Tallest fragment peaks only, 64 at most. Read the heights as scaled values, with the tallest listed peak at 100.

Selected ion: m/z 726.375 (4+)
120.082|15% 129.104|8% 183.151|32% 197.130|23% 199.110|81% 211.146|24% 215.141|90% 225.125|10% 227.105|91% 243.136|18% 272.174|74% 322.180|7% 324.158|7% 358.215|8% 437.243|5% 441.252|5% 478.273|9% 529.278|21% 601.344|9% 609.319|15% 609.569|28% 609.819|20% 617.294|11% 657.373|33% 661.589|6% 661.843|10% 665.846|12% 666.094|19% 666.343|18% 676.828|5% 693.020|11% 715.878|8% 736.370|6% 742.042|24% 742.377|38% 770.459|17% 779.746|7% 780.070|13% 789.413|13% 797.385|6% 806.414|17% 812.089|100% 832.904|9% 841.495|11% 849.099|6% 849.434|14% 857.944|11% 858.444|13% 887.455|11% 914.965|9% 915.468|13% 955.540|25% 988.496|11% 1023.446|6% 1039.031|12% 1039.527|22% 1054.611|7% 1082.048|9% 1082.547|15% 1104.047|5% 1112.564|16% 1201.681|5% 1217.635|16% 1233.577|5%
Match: ELPEPLFTFNHFNDFVNAIKQEPR - almost certain
Mods: none
Theoretical neutral mass: 2901.4450 Da
Cleavages seen: 17 of 23
Order not shown by the fragments: E1-L2, P3-E4, P5-L6, N13-D14, Q21-E22, P23-R24
Peak identities: Imm-F = 120.082, int(LP-28) = 183.151, int(PE-28) = 199.110, int(LP) = 211.146, a2 = 215.141, b2-18 = 225.125, int(PE) = 227.105, b2 = 243.136, y2 = 272.174, b3-18 = 322.180, int(PEP) = 324.158, int(PLF) = 358.215, int(LPEP) = 437.243, y8(2+) = 478.273, y4 = 529.278, y10(2+) = 601.344, y5 = 657.373, y22(4+) = 665.846, y22(4+) 13C = 666.094, y22(4+) 13C2 = 666.343, y17(3+) = 693.020, y12(2+) = 715.878, y18(3+) = 742.042, y18(3+) 13C = 742.377, y6 = 770.459, y13(2+) = 789.413, y20(3+) = 812.089, y7 = 841.495, y14-17(2+) = 849.434, y14(2+) = 857.944, y14(2+) 13C = 858.444, y22(3+) = 887.455, y15(2+) = 914.965, y15(2+) 13C = 915.468, y8 = 955.540, y16(2+) = 988.496, y17(2+) = 1039.031, y17(2+) 13C = 1039.527, y9 = 1054.611, y18-17(2+) = 1104.047, y18(2+) = 1112.564, y10 = 1201.681, y20(2+) = 1217.635

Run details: The sample material stems from Homo sapiens. Digestion was done with trypsin. Method used for fragmentation: HCD.